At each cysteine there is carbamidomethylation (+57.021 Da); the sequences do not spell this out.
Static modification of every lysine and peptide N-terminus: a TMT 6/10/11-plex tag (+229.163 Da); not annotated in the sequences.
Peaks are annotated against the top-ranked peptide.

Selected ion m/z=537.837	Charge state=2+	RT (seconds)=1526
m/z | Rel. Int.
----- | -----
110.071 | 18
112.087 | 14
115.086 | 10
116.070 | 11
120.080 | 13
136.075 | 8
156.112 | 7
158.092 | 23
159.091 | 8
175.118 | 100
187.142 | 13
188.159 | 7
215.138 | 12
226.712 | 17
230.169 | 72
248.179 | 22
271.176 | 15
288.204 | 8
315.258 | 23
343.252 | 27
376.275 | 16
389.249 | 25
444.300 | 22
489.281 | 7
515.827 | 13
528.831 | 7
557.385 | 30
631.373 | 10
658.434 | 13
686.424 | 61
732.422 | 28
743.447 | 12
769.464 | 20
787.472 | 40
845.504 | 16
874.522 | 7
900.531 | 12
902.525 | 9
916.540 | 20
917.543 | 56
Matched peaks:
- immonium R-NH3, 112.087
- y1-NH3, 158.092
- y1, 175.118
- int. TL-CO, 187.142
- int. TL, 215.138
- cleaved tag, 230.169
- y2-NH3, 271.176
- y2, 288.204
- a1, 315.258
- b1, 343.252
- y3, 389.249
- b2, 444.300
- precursor-H2O^2, 528.831
- b3, 557.385
- y5, 631.373
- a4, 658.434
- b4, 686.424
- y6, 732.422
- b5-H2O, 769.464
- b5, 787.472
Peptide: LTLETLR
Match confidence: confident
Also possible: none
Molecular formula: C45[13C]4H88N11[15N]O14; Monoisotopic mass: 1073.6647 Da; Bond coverage: 6 of 6; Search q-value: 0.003; Precursor neutral mass: 1073.659 Da; Residues whose order the peaks leave open: none

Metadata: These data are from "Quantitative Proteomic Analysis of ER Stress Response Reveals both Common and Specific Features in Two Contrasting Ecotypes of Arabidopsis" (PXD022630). In terms of species, the sample is from Arabidopsis thaliana. Recorded for this sample: material: whole seedlings. The protease used was trypsin. The instrument was Q Exactive, and the fragmentation method was HCD.